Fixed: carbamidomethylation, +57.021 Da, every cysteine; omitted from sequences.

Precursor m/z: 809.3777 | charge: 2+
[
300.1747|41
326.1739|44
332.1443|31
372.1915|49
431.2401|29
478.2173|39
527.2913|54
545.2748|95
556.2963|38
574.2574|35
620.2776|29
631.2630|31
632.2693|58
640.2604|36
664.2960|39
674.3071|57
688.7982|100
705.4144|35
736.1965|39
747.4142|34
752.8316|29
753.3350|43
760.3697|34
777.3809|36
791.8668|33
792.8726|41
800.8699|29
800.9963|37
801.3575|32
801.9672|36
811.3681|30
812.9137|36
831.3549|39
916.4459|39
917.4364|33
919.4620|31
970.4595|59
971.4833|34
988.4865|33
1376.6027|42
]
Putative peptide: IQEMEAELENFHK [0.99]
Elemental formula: C70H108N18O24S; Precursor error: -5.9 ppm; Share of listed intensity explained: 36%; Bonds covered: 8 of 12; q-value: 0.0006; Stretches of unproven order: E3-E5, F11-K13
Assigned peaks: {"y3": 431.2401, "y4": 545.2748, "y5": 674.3071, "y7": 916.4459, "y11": 1376.6027, "y11++": 688.7982, "y12++": 752.8316, "b5": 631.2630, "b7": 831.3549, "y8-NH3": 970.4595, "p-NH3++": 800.8699, "y12++ isotope": 753.3350}

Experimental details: Experimental condition: organism: Macaca fascicularis; material: sperm. Cleavage enzyme: trypsin. Acquired on timsTOF Pro.